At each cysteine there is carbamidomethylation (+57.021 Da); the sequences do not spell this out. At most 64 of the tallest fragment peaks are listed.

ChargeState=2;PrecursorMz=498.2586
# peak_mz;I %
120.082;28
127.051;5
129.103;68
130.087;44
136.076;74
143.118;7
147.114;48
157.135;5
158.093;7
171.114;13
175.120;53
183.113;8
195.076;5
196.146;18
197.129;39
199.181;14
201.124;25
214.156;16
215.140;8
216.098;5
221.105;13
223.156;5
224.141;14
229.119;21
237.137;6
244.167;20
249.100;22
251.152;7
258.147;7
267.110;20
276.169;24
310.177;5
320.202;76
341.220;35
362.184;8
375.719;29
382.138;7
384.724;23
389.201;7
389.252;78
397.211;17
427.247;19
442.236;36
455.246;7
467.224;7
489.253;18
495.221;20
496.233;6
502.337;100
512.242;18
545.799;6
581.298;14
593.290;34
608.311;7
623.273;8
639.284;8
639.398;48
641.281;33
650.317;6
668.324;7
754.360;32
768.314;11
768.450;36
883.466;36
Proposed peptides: {"QLLEDSYK": "99%"}
Mods: none | Calculated mass: 994.4971 Da | Share of listed intensity explained: 29% | Bond coverage: 6 of 7 | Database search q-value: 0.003 | Order not shown by the fragments: Q1-L2
Fragment annotation:
- 147.114: y1
- 310.177: y2
- 397.211: y3
- 512.242: y4
- 641.281: y5
- 754.360: y6
- 129.103: y1-H2O
- 130.087: y1-NH3
- 623.273: y5-H2O
- 224.141: b2-H2O
- 581.298: b5-H2O
- 668.324: b6-H2O
- 214.156: a2
- 489.253: parent-H2O++
- 136.076: imm. Y

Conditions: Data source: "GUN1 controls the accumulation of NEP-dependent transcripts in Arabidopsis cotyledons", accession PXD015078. Origin (species): Arabidopsis thaliana. The sample: strain: Col-0; genotype: wild type; material: seedlings (cotyledons); treatment: none (no lincomycin); time: 6 days after sowing; extract: soluble protein fraction. Proteolysis was carried out with trypsin. The spectra were recorded on Q Exactive.